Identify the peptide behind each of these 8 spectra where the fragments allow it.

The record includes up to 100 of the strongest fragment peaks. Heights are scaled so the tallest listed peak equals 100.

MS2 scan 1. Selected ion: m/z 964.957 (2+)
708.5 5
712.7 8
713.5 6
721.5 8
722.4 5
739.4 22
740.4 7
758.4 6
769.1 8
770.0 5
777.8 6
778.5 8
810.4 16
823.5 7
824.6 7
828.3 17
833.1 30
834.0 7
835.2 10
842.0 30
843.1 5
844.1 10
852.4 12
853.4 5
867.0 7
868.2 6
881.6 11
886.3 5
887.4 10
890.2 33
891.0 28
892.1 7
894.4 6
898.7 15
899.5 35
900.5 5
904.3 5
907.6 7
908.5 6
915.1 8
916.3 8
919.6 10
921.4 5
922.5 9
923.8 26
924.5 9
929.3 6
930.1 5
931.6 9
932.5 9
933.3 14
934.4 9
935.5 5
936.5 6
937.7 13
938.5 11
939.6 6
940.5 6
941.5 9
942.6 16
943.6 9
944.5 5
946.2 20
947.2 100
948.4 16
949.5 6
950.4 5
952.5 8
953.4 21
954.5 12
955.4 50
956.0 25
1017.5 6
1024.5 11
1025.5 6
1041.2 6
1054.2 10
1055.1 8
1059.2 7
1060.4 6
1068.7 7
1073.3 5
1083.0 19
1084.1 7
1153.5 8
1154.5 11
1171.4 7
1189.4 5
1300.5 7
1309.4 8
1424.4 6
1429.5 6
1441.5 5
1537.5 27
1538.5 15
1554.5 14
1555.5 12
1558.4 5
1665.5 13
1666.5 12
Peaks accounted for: precursor-H2O++ (955.4), b14++ (842.0), y6 (739.4), y8 (953.4), b13 (1554.5), y8 iso1 (954.5), b13 iso1 (1555.5), y7 (852.4), y9 (1024.5), y14++ (844.1), b7-NH3 (887.4), y10 (1153.5), b11-NH3 (1309.4), y6 iso1 (740.4), b10-H2O (1171.4), y11 (1300.5), y12 (1429.5), b6-NH3 (758.4), y9 iso1 (1025.5), b7 (904.3), b7-H2O (886.3), b12 (1441.5), y7 iso1 (853.4), b10 (1189.4)
Best hit: QLQEEM[Oxidation]EATLHDIQNI at M+1 (0.99)
Mods: oxidation on M6; Elemental formula: C80H130N22O31S; Matched intensity: 24%; Cleavages seen: 11 of 15; Neutral mass: 1927.899 Da (M+1 peak); Stretches of unproven order: Q1-L2, Q3-E4, H11-D12, N15-I16

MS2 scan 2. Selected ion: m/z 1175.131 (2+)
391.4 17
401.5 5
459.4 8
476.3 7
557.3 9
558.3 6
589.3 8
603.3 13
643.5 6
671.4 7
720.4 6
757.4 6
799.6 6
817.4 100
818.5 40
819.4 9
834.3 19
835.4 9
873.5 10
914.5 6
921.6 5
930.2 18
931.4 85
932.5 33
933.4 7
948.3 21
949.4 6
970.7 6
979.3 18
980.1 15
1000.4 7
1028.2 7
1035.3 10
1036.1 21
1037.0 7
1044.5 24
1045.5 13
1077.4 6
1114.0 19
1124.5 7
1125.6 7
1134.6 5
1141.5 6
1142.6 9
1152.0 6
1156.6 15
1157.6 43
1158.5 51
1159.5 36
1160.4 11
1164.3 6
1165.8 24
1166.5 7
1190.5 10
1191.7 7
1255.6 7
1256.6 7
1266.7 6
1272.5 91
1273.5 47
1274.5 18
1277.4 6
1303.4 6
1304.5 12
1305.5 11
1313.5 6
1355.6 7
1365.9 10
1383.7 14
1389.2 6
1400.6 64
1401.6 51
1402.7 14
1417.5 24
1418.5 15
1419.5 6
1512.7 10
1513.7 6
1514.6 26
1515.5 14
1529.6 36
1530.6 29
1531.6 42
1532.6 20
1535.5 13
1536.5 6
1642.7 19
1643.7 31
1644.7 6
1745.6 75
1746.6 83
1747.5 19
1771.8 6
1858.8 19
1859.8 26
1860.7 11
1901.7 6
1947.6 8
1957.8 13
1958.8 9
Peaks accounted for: y7 (817.4), y11 (1272.5), y8 (931.4), y12 (1400.6), y10 (1158.5), y12 iso1 (1401.6), y11 iso1 (1273.5), b13 (1531.6), y7 iso1 (818.5), y13 (1529.6), y10 iso1 (1159.5), y8 iso1 (932.5), y13 iso1 (1530.6), b13-NH3 (1514.6), y16 iso1 (1859.8), y9 (1044.5), b12 (1417.5), precursor-H2O++ (1165.8), b8 (948.3), y18++ (1036.1), b13 iso1 (1532.6), y14 (1642.7), y16 (1858.8), b8-H2O (930.2), y17++ (979.3), b12 iso1 (1418.5), y12-NH3 (1383.7), b13-NH3 iso1 (1515.5), y9 iso1 (1045.5), y17 (1957.8), b11 (1304.5), b11 iso1 (1305.5), y13-NH3 (1512.7), b10 (1190.5), y5 (557.3), y17 iso1 (1958.8), y11-NH3 (1255.6), y11-NH3 iso1 (1256.6), b10 iso1 (1191.7), y15 (1771.8), b8 iso1 (949.4), y6 (720.4), y10-NH3 (1141.5), y8-NH3 (914.5)
Best hit: NYIVSELEKNNINPYGVILR at M+1 (0.70); or NYIVSELEKNNIN[Deamidated]PYGVILR (0.15); or NYIVSELEKNN[Deamidated]INPYGVILR (0.10)
The extra dalton could be deamidation or an isotope peak.
Neutral mass: 2348.247 Da (M+1 peak)

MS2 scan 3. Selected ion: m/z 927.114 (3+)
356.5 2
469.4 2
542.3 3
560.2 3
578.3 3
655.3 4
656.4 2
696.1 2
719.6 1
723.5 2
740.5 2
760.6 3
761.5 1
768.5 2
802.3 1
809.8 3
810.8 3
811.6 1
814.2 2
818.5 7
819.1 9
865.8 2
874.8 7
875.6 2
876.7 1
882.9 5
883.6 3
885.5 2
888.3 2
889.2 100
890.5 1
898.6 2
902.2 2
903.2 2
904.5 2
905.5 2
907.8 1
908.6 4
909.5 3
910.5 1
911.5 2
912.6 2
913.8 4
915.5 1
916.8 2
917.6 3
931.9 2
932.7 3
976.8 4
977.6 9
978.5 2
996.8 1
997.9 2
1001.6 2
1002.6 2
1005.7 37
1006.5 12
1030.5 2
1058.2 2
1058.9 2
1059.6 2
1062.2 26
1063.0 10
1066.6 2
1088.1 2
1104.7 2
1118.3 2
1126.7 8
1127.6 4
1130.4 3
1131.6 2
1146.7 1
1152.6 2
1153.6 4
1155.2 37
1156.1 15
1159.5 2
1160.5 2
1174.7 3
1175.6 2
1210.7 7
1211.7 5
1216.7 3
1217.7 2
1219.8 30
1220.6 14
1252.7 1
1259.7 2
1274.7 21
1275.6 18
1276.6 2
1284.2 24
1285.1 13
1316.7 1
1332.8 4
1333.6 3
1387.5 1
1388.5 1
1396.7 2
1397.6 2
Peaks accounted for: b15++ (889.2), y16++ (1005.7), y19++ (1155.2), y20++ (1219.8), y17++ (1062.2), y21++ (1284.2), y18++ (1126.7), b6 (655.3), y22++ (1332.8), y13++ (809.8), b20++ (1216.7), y11++ (696.1), b7 (768.5), y8 (1001.6), y8 iso1 (1002.6), b6 iso1 (656.4)
Best hit: LPEEGEIFDEVEFIELQREEAQK at M+2 (0.65); or LPEEGEIFDEVEFIELQ[Deamidated]REEAQK at M+1 (0.15); or LPEEGEIFDEVEFIELQREEAQ[Deamidated]K at M+1 (0.05)
The extra dalton could be deamidation or an isotope peak.
Organism: Bemisia tabaci; Neutral mass: 2778.320 Da (M+2 peak)

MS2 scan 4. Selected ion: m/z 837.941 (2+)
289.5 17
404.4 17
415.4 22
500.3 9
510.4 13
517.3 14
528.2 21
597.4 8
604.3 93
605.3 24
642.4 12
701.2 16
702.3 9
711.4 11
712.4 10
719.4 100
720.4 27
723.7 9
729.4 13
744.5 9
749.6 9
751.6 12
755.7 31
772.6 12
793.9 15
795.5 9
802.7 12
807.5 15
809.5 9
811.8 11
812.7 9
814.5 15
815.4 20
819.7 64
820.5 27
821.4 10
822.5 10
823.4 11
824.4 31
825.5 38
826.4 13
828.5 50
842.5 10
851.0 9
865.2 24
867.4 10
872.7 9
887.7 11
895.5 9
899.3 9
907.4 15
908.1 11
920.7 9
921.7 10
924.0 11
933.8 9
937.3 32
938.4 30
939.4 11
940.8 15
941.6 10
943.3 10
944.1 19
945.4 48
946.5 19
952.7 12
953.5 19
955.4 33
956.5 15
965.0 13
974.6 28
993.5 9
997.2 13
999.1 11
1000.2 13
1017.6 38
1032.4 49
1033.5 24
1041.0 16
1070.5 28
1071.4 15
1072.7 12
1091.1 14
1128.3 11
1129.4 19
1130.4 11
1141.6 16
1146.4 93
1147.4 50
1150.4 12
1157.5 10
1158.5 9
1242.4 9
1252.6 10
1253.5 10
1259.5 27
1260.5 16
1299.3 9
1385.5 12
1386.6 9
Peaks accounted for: y6 (719.4), y5 (604.3), y10 (1146.4), y10 iso1 (1147.4), precursor-H2O++ (828.5), y9 (1032.4), y8 (945.4), b9 (955.4), b9-H2O (937.3), b8-H2O (824.4), b10 (1070.5), y6 iso1 (720.4), y11 (1259.5), y9 iso1 (1033.5), y5 iso1 (605.3), b5 (528.2), y8 iso1 (946.5), y10-NH3 (1129.4), y11 iso1 (1260.5), y6-H2O or a7 (701.2), b9 iso1 (956.5), b10 iso1 (1071.4), y4 (517.3), b13 (1385.5), y10-NH3 iso1 (1130.4), b12-H2O (1252.6), b12-H2O iso1 (1253.5), b11 (1157.5), b13 iso1 (1386.6)
Best hit: ATELINSLLDSLDNR at M+1 (0.99)
Mods: none; Elemental formula: C70H120N20O27; Matched intensity: 47%; Cleavages seen: 8 of 14; Neutral mass: 1673.867 Da (M+1 peak); Stretches of unproven order: A1-L4, L12-D13, N14-R15

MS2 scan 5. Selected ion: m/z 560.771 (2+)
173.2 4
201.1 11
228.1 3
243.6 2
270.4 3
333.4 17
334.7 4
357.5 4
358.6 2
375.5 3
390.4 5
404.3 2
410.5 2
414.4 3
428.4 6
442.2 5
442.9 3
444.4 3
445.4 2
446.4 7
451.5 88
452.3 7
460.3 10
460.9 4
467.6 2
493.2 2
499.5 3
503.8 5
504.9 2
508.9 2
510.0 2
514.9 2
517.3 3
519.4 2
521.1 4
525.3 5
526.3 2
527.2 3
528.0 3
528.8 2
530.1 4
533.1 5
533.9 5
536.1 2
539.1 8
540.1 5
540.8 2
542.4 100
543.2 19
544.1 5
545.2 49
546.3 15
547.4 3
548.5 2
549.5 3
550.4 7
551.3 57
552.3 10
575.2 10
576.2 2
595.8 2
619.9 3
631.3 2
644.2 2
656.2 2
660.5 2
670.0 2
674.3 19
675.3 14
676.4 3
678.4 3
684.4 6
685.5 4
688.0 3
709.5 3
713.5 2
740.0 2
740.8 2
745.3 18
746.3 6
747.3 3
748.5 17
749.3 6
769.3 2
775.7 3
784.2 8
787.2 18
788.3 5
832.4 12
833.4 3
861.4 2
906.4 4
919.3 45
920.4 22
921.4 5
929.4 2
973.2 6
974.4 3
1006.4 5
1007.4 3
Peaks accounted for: precursor-H2O++ (551.3), y4 (545.2), y8 (919.3), y8 iso1 (920.4), y5 (674.3), b8 (787.2), y6 (745.3), y4 iso1 (546.3), y7 (832.4), b2 (201.1), y8++ (460.3), b6 (575.2), b9 (973.2), y6 iso1 (746.3), y9 (1006.4), b8 iso1 (788.3), a2 (173.2), y7 iso1 (833.4), y9 iso1 (1007.4), y4-H2O (527.2), b9 iso1 (974.4), b6 iso1 (576.2), b8-H2O (769.3)
Best hit: LSSSAEPDWK at M+1 (0.99)
Mods: none; Elemental formula: C49H74N12O18; Matched intensity: 40%; Cleavages seen: 8 of 9; Organism: Bemisia tabaci; Neutral mass: 1119.527 Da (M+1 peak); Stretches of unproven order: P7-D8

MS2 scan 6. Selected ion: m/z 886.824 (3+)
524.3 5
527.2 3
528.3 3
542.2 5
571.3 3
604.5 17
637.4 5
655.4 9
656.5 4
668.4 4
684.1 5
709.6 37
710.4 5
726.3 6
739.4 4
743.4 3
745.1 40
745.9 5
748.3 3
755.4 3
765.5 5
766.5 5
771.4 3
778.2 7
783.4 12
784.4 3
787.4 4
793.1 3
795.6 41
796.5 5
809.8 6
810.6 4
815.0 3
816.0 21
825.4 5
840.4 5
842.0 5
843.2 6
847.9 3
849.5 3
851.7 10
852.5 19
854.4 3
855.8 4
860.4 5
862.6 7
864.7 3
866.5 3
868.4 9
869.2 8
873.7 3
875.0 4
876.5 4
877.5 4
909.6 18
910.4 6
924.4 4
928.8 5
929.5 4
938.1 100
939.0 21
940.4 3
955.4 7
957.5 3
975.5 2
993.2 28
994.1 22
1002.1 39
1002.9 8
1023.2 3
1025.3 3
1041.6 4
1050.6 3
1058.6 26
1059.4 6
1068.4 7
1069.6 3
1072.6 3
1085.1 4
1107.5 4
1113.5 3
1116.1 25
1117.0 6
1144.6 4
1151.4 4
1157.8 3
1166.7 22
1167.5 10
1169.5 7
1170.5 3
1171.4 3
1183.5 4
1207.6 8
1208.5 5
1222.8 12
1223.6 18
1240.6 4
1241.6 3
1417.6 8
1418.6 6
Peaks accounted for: y18++ (938.1), y15++ (795.6), y14++ (745.1), y19++ or b20++ (1002.1), y13++ (709.6), b20-H2O++ or y19-H2O++ (993.2), y20++ (1058.6), y21++ (1116.1), y22++ (1166.7), y23+++ (816.0), y17++ (909.6), y23++ or b12-NH3 (1223.6), y11++ (604.5), b7 (783.4), y16++ (851.7), b6 or y5 (655.4), y11 (1207.6), b9 (955.4), y6 (726.3), y7 (825.4), b8 (840.4), b5 (542.2), y11 iso1 (1208.5), b12 (1240.6), y8 (924.4), b12 iso1 (1241.6), b7 iso1 (784.4), y4 (527.2)
Best hit: LVLTDLQGDLTAPLPSVVVAQHQDK at M+1 (0.99)
Mods: none; Elemental formula: C118H197N31O38; Matched intensity: 58%; Cleavages seen: 15 of 24; Organism: Bemisia tabaci; Neutral mass: 2657.450 Da (M+1 peak); Stretches of unproven order: L1-V2, L6-Q7, P13-L14, P15-V17, A20-Q21, H22-K25

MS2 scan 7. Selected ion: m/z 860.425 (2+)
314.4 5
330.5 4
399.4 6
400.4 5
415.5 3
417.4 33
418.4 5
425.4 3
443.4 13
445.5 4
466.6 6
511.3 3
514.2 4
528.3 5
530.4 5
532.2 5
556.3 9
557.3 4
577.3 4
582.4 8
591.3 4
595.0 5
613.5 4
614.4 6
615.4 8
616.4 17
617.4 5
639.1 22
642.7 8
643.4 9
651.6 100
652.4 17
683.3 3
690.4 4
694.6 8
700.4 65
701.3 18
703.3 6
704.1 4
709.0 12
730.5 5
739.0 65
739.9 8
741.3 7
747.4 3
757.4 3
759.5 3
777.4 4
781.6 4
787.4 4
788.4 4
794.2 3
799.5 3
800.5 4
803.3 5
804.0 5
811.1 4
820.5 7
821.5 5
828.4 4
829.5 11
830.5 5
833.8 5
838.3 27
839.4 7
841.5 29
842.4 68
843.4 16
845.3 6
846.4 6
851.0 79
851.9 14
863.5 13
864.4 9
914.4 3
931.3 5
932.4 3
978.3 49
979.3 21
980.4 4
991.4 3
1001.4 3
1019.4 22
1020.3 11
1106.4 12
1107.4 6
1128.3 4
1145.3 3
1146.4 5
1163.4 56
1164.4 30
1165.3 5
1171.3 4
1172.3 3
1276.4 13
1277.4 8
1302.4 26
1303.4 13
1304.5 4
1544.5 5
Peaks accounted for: precursor-H2O++ (851.0), y13++ (739.0), y6 (700.4), y10 (1163.4), y8 (978.3), y3 (417.4), y10 iso1 (1164.4), b8-H2O (838.3), b12 (1302.4), b9 (1019.4), y11++ (639.1), y8 iso1 (979.3), y6 iso1 (701.3), b12 iso1 (1303.4), y11 (1276.4), y7 (863.5), b4 (443.4), b13++ (709.0), y9 (1106.4), b9 iso1 (1020.3), b5 (556.3), y7 iso1 (864.4), y10++ (582.4), y11 iso1 (1277.4), b7 (741.3), y9 iso1 (1107.4), y7-H2O (845.3), y3 iso1 (418.4), y10-NH3 (1146.4), a5 (528.3), y4 (532.2), b14 (1544.5), y4-H2O (514.2), b5 iso1 (557.3), y10-H2O (1145.3), b9-H2O (1001.4)
Best hit: IEAEIGKDYPADNQR at M+1 (0.99)
Mods: none; Elemental formula: C73H115N21O27; Matched intensity: 57%; Cleavages seen: 11 of 14; Organism: Bemisia tabaci; Neutral mass: 1718.835 Da (M+1 peak); Stretches of unproven order: I1-E2, A3-E4, P10-A11

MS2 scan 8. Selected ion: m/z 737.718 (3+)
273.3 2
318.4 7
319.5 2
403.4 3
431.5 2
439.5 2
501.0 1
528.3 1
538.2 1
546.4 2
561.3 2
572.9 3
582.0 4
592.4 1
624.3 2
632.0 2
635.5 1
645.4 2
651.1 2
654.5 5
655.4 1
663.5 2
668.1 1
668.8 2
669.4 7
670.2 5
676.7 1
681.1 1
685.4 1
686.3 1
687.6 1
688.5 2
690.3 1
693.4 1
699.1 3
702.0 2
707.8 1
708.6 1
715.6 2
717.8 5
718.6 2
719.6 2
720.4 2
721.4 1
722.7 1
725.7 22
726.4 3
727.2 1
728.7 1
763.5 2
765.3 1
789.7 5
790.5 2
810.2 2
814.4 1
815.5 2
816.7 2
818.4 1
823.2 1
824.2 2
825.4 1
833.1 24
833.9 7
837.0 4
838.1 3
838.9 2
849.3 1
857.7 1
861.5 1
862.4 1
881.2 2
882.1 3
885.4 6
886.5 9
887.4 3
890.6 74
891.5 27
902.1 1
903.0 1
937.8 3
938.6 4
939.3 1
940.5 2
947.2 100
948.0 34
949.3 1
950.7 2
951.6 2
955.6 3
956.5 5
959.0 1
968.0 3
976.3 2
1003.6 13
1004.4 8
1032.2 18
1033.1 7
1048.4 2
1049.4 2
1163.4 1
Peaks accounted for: y16++ (947.2), y15++ (890.6), y14++ (833.1), y12++ (725.7), y18++ (1032.2), y17++ (1003.6), y13++ (789.7), b17++ (968.0), b4 (431.5)
Best hit: FGILDSQLTALVEFDREEK at M+1 (0.99)
Mods: none; Elemental formula: C99H156N24O33; Matched intensity: 49%; Cleavages seen: 8 of 18; Organism: Bemisia tabaci; Neutral mass: 2210.132 Da (M+1 peak); Stretches of unproven order: L8-E17, E18-K19

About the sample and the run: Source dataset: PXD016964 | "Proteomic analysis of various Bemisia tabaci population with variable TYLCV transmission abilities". Species: Bemisia tabaci. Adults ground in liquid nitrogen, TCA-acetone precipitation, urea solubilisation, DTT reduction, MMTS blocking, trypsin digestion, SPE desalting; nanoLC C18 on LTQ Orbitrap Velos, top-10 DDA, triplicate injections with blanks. Recorded for this sample: material: whole adult insects; medium: cotton seedlings. Digested with trypsin. Analysis was carried out on LTQ Orbitrap Velos. Fragment tolerance: 0.5 m/z.